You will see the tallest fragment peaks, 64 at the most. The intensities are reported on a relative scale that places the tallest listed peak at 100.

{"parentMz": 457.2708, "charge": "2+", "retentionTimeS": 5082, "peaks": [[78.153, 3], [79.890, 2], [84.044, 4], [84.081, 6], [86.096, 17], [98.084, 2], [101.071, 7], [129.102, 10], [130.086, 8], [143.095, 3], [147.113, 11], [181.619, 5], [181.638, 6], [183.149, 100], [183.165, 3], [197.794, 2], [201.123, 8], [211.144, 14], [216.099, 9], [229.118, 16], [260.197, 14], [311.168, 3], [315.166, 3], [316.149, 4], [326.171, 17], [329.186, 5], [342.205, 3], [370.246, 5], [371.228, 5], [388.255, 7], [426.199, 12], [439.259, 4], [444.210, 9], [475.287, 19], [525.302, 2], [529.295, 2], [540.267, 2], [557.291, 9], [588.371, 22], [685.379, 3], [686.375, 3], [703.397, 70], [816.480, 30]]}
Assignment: PLDLNTLK
Chance of being right: 0.60
Lower-ranked matches: PLDLSAAVK (confidence 0.35)
Identified fragments for the leading candidate: 84.081 K-NH3 immonium | 86.096 L/I immonium | 129.102 y1-H2O | 130.086 y1-NH3 | 147.113 y1 | 183.149 a2 | 201.123 LD-CO internal | 211.144 b2 | 216.099 NT internal | 229.118 LD internal | 260.197 y2 | 326.171 b3 | 342.205 LDL internal | 439.259 b4 | 444.210 DLNT internal | 475.287 y4 | 588.371 y5 | 686.375 y6-NH3 | 703.397 y6 | 816.480 y7

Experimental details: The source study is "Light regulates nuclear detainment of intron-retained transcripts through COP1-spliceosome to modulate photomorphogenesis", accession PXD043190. The sample originates from Arabidopsis thaliana. Conditions of this sample: genotype: DCS3 overexpression (HA tag); treatment: immunoprecipitation bait DCS3 (HA tag). The proteins underwent trypsin digestion. Setup: Orbitrap Fusion, HCD.